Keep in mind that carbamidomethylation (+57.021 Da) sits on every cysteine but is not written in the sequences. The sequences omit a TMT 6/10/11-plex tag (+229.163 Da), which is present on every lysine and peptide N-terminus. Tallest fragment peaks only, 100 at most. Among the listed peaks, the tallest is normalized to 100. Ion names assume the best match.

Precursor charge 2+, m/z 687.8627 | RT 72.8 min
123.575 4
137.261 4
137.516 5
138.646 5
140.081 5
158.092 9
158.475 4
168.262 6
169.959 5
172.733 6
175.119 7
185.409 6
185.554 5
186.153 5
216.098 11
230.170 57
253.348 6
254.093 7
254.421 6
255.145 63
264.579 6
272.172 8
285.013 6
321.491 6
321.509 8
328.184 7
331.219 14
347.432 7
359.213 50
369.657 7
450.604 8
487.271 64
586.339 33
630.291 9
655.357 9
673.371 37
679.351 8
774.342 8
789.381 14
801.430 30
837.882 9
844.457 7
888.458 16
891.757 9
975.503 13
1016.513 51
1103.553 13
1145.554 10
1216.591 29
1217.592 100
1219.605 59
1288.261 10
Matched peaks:
y1 +R 175.119
y2 +P 272.172
y7 789.381
y9 +QV 1016.513
b1 +E 359.213
b2 +Q 487.271
b3 +V 586.339
b4 +S 673.371
b5 +Q 801.430
b6 +S 888.458
b7 +S 975.503
b8 +Q 1103.553
y1-NH3 158.092
y2-NH3 255.145
b4-H2O 655.357
a1 331.219
precursor-NH3 2+ 679.351
internal SQ 216.098
intact tag 230.170
Best match: EQVSQSSQPR - almost certain
Modified residues: only the fixed ones
Formula: C53[13C]4H96N17[15N]O21
Calculated monoisotopic mass: 1373.7102 Da
Precursor error: +0.5 ppm
Cleavages seen: 9 of 9
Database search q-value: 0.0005
From protein: Specifically androgen-regulated gene protein (SARG, Q9BW04)
Residues: 171-180
Order taken from the database: none

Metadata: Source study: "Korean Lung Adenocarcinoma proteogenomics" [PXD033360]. Species of origin: Homo sapiens. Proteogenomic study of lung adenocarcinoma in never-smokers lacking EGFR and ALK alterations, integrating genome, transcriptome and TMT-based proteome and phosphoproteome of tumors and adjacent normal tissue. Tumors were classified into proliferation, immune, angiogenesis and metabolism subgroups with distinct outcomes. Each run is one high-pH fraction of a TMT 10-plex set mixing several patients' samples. Recorded for this sample: material: lung tissue; clinical group: never-smoker lung adenocarcinoma without EGFR or ALK alteration; extract: tryptic peptides, high-pH reversed-phase fraction, global proteome; fraction: 12. The protein sample was treated with trypsin for digestion. Data were collected with HCD fragmentation on Q Exactive.